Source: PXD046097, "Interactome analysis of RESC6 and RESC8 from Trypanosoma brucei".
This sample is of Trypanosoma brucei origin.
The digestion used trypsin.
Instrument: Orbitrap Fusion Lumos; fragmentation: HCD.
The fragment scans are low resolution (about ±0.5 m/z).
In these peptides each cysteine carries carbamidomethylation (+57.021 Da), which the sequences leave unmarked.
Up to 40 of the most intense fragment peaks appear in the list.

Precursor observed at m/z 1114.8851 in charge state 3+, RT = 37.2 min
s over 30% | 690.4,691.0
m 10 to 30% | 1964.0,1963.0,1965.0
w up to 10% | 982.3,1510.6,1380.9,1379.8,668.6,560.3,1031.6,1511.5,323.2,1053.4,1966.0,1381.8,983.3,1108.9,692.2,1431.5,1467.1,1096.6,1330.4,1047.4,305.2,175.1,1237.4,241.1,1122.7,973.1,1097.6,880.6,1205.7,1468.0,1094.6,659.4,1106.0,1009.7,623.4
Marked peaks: no ion series assigned
Top hit: no reliable match